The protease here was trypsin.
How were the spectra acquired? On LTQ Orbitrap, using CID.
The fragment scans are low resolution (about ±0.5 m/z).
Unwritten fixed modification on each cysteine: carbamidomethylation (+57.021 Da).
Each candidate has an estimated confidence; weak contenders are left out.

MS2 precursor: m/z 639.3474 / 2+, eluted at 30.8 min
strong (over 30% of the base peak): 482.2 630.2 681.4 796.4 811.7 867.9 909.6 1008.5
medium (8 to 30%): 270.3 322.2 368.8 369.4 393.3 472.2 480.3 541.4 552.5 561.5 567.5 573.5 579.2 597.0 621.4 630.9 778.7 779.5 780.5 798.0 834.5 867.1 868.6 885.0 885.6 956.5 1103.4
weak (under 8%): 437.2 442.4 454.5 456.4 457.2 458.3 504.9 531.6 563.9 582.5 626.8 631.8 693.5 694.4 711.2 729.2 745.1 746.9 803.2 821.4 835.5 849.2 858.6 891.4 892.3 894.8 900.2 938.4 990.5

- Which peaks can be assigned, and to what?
  322.2: y2 +FR
393.3: y3 +A
480.3: y4 +S
567.5: y5 +S
681.4: y6 +N
796.4: y7 +D
909.6: y8 +I
1008.5: y9 +V
504.9: y9++
561.5: y10++ +I
270.3: b3 +GVI
369.4: b4 +V
482.2: b5 +I
885.6: b9
956.5: b10 +A
891.4: y8-H2O
990.5: y9-H2O
693.5: b7-H2O
780.5: b8-H2O
868.6: b9-NH3
454.5: a5
630.2: precursor-H2O++

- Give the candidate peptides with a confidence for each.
  GVIVIDNSSAFR
Probability correct: 0.99

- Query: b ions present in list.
  b3, b4, b5, b9 and b10.

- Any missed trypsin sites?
  The peptide contains none.

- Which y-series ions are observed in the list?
  y2, y3, y4, y5, y6, y7, y8, y9 and y10.

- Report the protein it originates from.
  Aspartate-semialdehyde dehydrogenase (asd, A0ABY6H9Y6, Acetobacterium wieringae), residues 90 to 101.